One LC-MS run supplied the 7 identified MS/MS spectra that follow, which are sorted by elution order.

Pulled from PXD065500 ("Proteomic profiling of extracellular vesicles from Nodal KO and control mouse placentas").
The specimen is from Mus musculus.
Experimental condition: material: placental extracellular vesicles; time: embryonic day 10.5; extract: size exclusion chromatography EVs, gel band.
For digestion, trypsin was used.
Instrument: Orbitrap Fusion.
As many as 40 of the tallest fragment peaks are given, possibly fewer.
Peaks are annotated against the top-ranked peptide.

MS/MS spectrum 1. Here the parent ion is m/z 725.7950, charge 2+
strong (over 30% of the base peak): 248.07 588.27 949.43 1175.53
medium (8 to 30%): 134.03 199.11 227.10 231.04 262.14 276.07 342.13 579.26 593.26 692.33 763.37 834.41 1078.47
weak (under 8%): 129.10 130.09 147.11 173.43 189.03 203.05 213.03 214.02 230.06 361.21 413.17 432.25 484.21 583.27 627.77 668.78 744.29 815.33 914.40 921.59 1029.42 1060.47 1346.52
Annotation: 147.11 (y(1) +K), 262.14 (y(2) +D), 361.21 (y(3) +V), 432.25 (y(4) +A), 593.26 (y(5) +C[+58.0055]), 692.33 (y(6) +V), 763.37 (y(7) +A), 834.41 (y(8) +A), 949.43 (y(9) +D), 1078.47 (y(10) +E), 1175.53 (y(11) +P), 588.27 (y(11)++), 668.78 (y(12)++ +C[+58.0055]), 276.07 (b(2) +NC[+58.0055]), 129.10 (y(1)-H2O), 130.09 (y(1)-NH3), 1060.47 (y(10)-H2O), 579.26 (y(11)-H2O++), 248.07 (a(2)), 199.11 (PE-CO internal), 227.10 (PE internal), 342.13 (PED internal), 413.17 (PEDA internal), 484.21 (PEDAA internal), 583.27 (PEDAAV internal)
Putative peptide: NC[+58.0055]PEDAAVC[+58.0055]AVDK (very likely, 90%)
Source protein: Cation-independent mannose-6-phosphate receptor (Igf2r, Q07113)

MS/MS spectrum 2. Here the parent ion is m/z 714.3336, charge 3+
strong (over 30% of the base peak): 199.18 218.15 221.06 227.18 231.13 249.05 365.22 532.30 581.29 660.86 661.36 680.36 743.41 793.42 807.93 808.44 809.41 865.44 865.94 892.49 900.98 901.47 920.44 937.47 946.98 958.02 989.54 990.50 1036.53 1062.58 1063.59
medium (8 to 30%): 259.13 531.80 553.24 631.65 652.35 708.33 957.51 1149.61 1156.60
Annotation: 218.15 (y(2) +AK), 365.22 (y(3) +F), 581.29 (y(5) +TD), 680.36 (y(6) +V), 809.41 (y(7) +E), 937.47 (y(8) +Q), 1036.53 (y(9) +V), 1149.61 (y(10) +L), 743.41 (y(13)++ +HAK), 807.93 (y(14)++ +E), 865.44 (y(15)++ +D), 946.98 (y(16)++ +Y), 631.65 (y(16)+++), 990.50 (y(17)++ +S), 249.05 (b(2) +C[+58.0055]S), 553.24 (b(9)++), 920.44 (y(8)-NH3), 221.06 (a(2)), 708.33 (p-H2O+++), 808.44 (y(14)++ M+1), 865.94 (y(15)++ M+1)
Putative peptide: C[+58.0055]SYDEHAKLVQEVTDFAK (very likely, 90%)
Source protein: Albumin (Alb, P07724)

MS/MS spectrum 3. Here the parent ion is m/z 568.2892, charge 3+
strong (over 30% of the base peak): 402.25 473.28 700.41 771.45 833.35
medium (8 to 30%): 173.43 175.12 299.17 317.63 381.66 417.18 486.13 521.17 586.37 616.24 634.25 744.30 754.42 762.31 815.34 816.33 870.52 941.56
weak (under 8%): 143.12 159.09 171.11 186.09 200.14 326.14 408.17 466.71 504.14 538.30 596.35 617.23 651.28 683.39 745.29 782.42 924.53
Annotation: 175.12 (y(1) +R), 402.25 (y(4) +GGI), 473.28 (y(5) +A), 586.37 (y(6) +I), 700.41 (y(7) +N), 771.45 (y(8) +A), 870.52 (y(9) +V), 941.56 (y(10) +A), 521.17 (b(5)), 634.25 (b(6) +L), 762.31 (b(7) +Q), 833.35 (b(8) +A), 683.39 (y(7)-NH3), 754.42 (y(8)-NH3), 924.53 (y(10)-NH3), 504.14 (b(5)-NH3), 616.24 (b(6)-H2O), 617.23 (b(6)-NH3), 744.30 (b(7)-H2O), 745.29 (b(7)-NH3), 815.34 (b(8)-H2O), 816.33 (b(8)-NH3), 143.12 (GL-CO internal), 171.11 (GL internal), 186.09 (AN internal), 299.17 (GLQ internal)
Putative peptide: QC[+58.0055]SSGLQAVANIAGGIR (very likely, 90%)

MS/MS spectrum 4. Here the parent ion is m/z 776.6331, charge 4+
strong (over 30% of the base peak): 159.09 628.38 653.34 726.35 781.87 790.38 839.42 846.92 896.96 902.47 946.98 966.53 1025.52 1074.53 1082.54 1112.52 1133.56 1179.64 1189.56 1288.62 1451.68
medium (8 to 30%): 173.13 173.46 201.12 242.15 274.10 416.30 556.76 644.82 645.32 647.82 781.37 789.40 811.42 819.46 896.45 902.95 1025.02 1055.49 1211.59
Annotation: 416.30 (y(3) +KIR), 628.38 (y(5) +PD), 789.40 (y(6) +C[+58.0055]), 1074.53 (y(9) +GDL), 1189.56 (y(10) +D), 1288.62 (y(11) +V), 644.82 (y(11)++), 1451.68 (y(12) +Y), 726.35 (y(12)++), 790.38 (y(13)++ +Q), 846.92 (y(14)++ +L), 896.45 (y(15)++ +V), 946.98 (y(16)++ +T), 1025.02 (y(18)++ +GV), 1082.54 (y(19)++ +D), 653.34 (b(6)), 839.42 (b(7) +W), 1055.49 (b(9) +TD), 1112.52 (b(10) +G), 556.76 (b(10)++), 1211.59 (b(11) +V), 781.37 (y(13)-H2O++), 781.87 (y(13)-NH3++), 647.82 (b(12)-H2O++), 811.42 (a(7)), 173.13 (VT-CO internal), 201.12 (VT internal), 242.15 (LQ internal), 274.10 (TDG internal), 159.09 (immonium W), 645.32 (y(11)++ M+1), 896.96 (y(15)++ M+1), 1025.52 (y(18)++ M+1)
Putative peptide: VRDGPQWTDGVTVLQYVDGDLC[+58.0055]PDKIR (very likely, 90%)
Source protein: Cation-independent mannose-6-phosphate receptor (Igf2r, Q07113)

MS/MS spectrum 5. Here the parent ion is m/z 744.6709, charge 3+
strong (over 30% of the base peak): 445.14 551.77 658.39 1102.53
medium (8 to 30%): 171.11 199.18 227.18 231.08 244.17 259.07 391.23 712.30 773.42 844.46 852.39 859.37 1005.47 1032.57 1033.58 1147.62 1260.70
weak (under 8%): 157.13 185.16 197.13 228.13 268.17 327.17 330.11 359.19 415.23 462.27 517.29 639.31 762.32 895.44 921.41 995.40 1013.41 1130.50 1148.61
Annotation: 244.17 (y(2) +PK), 391.23 (y(3) +F), 462.27 (y(4) +A), 658.39 (y(6) +PV), 773.42 (y(7) +D), 844.46 (y(8) +A), 1005.47 (y(9) +C[+58.0055]), 1102.53 (y(10) +P), 551.77 (y(10)++), 171.11 (b(2) +AV), 639.31 (b(6)), 327.17 (b(4)-H2O), 852.39 (b(9)-H2O), 1013.41 (b(10)-H2O), 197.13 (VP internal), 231.08 (PC[+58.0055]-CO internal), 259.07 (PC[+58.0055] internal), 268.17 (PVA internal), 330.11 (PC[+58.0055]A internal), 415.23 (PVAF internal), 445.14 (PC[+58.0055]AD internal)
Putative peptide: AVSSFFSGSC[+58.0055]VPC[+58.0055]ADPVAFPK (very likely, 90%)

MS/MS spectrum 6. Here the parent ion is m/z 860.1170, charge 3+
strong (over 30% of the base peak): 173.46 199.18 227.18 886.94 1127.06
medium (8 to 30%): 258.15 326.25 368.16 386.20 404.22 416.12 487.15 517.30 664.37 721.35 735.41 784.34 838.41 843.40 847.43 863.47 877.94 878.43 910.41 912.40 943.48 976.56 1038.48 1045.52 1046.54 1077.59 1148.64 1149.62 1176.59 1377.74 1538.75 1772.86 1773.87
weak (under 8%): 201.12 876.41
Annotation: 404.22 (y(3) +QEK), 517.30 (y(4) +I), 664.37 (y(5) +F), 735.41 (y(6) +A), 863.47 (y(7) +Q), 976.56 (y(8) +L), 1077.59 (y(9) +T), 1148.64 (y(10) +A), 1377.74 (y(12) +TQ), 1538.75 (y(13) +C[+58.0055]), 838.41 (y(14)++ +H), 1772.86 (y(15) +P), 886.94 (y(15)++), 943.48 (y(16)++ +I), 1045.52 (y(18)++ +GF), 1127.06 (y(19)++ +Y), 1176.59 (y(20)++ +V), 227.18 (b(2) +LL), 326.25 (b(3) +V), 258.15 (y(2)-H2O), 386.20 (y(3)-H2O), 877.94 (y(15)-H2O++), 878.43 (y(15)-NH3++), 199.18 (a(2)), 368.16 (YGF internal), 1149.62 (y(10) M+1), 1773.87 (y(15) M+1)
Putative peptide: LLVYGFIPHC[+58.0055]TQATLQAFIQEK (very likely, 90%)
Source protein: Protein mono-ADP-ribosyltransferase PARP4 (Parp4, E9PYK3)

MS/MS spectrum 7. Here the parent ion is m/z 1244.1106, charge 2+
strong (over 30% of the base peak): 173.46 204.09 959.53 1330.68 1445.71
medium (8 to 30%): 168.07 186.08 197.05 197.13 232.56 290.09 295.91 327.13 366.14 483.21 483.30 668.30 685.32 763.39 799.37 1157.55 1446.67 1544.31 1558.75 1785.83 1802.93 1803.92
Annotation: 763.39 (y(7)), 959.53 (y(9) +PV), 1330.68 (y(12) +PC[+58.0055]L), 1445.71 (y(13) +D), 1558.75 (y(14) +L), 1802.93 (y(16) +PF), 685.32 (b(7)), 1157.55 (b(11)), 668.30 (b(7)-NH3), 197.13 (PV internal), 327.13 (PDN internal), 1803.92 (y(16) M+1)
Putative peptide: TGLSPDNPFLDPC[+58.0055]LPVGLTDMVK (very likely, 90%)
Source protein: Ectonucleoside triphosphate diphosphohydrolase 7 (Entpd7, Q3TCT4)